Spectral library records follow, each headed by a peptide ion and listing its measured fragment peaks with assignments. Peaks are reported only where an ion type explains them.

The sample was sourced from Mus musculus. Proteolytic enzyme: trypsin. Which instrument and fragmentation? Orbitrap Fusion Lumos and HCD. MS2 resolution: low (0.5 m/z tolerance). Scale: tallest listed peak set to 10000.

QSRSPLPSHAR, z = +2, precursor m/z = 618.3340
175.26/10000 [y1]
246.30/2238 [y2]
372.35/5316 [b3]
459.37/2956 [b4]
567.49/6867 [y5]
777.41/7519 [y7]
778.38/3498 [y7 13C]
864.45/6600 [y8]
865.47/3274 [y8 13C]
1061.56/5804 [b10]
1062.53/4163 [b10 13C]
Estimated confidence: high

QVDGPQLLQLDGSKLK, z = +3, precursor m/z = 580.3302
147.20/1598 [y1]
200.26/4829 [a2]
211.21/3389 [b2-NH3]
228.26/1353 [b2]
242.27/2279 [y2-H2O]
326.24/2228 [b3-NH3]
381.01/2122 [y7^2]
445.00/2303 [y8^2]
447.44/2305 [y12^3]
466.43/1720 [y13^3]
501.51/4892 [y9^2]
532.45/4107 [y5]
558.11/3518 [y10^2]
607.35/4951 [b6-H2O]
647.38/6736 [y6]
670.63/7141 [y12^2]
699.08/7116 [y13^2]
720.38/5624 [b7-H2O]
756.61/10000 [y14^2]
760.46/7936 [y7]
761.47/3665 [y7 13C]
833.45/1918 [b8-H2O]
871.50/3637 [y8-NH3]
888.48/7503 [y8]
889.48/3421 [y8 13C]
961.52/1206 [b9-H2O]
1001.56/4160 [y9]
1002.55/2179 [y9 13C]
1114.67/1497 [y10]
1115.62/866 [y10 13C]
1242.75/277 [y11]
Estimated confidence: high

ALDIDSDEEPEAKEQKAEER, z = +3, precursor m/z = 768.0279
157.10/3120 [a2 or y1-H2O]
175.09/324 [y1]
185.12/1943 [b2]
300.13/3916 [b3]
304.21/452 [y2]
385.23/785 [a4]
413.21/343 [b4]
486.36/276 [y4-H2O]
504.37/256 [y4]
528.30/467 [b5]
608.08/650 [b11^2]
658.02/2311 [y11^2]
668.56/520 [y17^3]
707.18/1300 [b13^2]
762.35/836 [precursor-H2O^3]
787.06/1285 [y13^2]
844.55/1456 [y14^2]
888.10/3894 [y15^2]
945.65/10000 [y16^2]
1002.17/3420 [y17^2]
1059.71/9194 [y18^2]
1314.65/426 [y11]
1315.74/237 [y11 13C]
Estimated confidence: high